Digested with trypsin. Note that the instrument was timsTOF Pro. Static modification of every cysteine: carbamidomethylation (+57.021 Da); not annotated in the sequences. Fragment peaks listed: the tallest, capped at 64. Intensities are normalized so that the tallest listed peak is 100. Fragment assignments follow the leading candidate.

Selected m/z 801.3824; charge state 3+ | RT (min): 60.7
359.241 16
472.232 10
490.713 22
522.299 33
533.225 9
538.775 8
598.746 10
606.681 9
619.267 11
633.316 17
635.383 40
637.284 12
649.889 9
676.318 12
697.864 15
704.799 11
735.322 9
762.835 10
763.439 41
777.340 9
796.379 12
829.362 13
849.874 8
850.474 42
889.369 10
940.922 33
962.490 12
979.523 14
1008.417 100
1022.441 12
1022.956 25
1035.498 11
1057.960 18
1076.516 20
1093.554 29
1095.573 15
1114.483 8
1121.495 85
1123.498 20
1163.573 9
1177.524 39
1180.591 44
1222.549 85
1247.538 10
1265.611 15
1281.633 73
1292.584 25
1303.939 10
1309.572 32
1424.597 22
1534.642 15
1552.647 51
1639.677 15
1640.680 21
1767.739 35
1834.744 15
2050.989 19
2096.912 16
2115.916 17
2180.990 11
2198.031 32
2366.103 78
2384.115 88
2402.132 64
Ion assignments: y3 359.24, y4 522.30, y9-NH3++ 538.78, y5 635.38, y12++ 697.86, y6 763.44, y7 850.47, b17++ 940.92, b9 1008.42, b18++ 1022.44, b19++ 1057.96, y9-NH3 1076.52, y9 1093.55, b10 1121.50, y10-NH3 1163.57, y10 1180.59, b11 1222.55, y11 1281.63, b12 1309.57, b13 1424.60, b14-H2O 1534.64, b14 1552.65, b15 1639.68, b15 iso1 1640.68, b16 1767.74, y18-H2O 2050.99, b19-H2O 2096.91, y19-NH3 2180.99, y19 2198.03, parent 2402.13
Rank 1: GFESGRCDVLTSDQSQLYALR (firm, 99%)
Calculated mass: 2401.1332 Da
Mass error: -3.3 ppm
Intensity explained: 63%
Bond coverage: 12 of 20
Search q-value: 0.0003
Measured neutral mass: 2401.125 Da